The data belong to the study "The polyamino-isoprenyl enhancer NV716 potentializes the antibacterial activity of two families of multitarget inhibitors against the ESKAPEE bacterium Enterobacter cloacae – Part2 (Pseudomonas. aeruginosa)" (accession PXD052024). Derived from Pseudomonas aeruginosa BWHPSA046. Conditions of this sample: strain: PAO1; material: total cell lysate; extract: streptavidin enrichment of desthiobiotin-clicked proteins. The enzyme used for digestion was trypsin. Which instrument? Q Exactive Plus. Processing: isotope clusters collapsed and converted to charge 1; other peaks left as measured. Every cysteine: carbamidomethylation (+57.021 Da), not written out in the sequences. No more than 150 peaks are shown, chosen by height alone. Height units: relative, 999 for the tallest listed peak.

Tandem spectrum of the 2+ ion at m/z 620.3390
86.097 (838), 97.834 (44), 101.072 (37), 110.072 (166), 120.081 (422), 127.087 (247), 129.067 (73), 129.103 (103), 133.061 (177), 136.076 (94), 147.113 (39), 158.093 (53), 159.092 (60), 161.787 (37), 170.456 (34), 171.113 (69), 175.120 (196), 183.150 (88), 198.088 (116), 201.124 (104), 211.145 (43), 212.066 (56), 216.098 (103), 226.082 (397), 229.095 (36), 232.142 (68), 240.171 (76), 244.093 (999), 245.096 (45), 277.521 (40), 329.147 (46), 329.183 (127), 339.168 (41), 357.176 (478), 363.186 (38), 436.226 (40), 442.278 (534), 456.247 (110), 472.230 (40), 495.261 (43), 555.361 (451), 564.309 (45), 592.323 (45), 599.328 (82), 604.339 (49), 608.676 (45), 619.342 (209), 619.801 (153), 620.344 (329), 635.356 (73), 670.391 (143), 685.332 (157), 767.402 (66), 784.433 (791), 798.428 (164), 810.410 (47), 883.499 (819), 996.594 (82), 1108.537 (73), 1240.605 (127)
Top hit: (+27.99)-SQIVNDLPLGR
ID confidence: good, 85%
Alternatives: S(+27.99)QIVNDLPLGR (speculative, 5%)
The doubt is over which residue is modified.
Formula: C53H90N16O18 | Monoisotopic mass: 1238.6619 Da | Backbone bonds with an ion: 8 of 10 | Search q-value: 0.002
Ions assigned, assuming the first: 86.097 Imm-L/I, 101.072 Imm-Q, 158.093 y1-NH3, 171.113 internal-LG, 175.120 y1, 183.150 internal-LP-CO, 211.145 internal-LP, 216.098 a2, 226.082 b2-H2O, 232.142 y2, 244.093 b2, 245.096 b2 13C, 329.147 internal-VND, 329.183 a3, 339.168 b3-H2O, 357.176 b3, 442.278 y4, 456.247 b4, 555.361 y5, 620.344 p++, 670.391 y6, 767.402 y7-NH3, 784.433 y7, 883.499 y8, 996.594 y9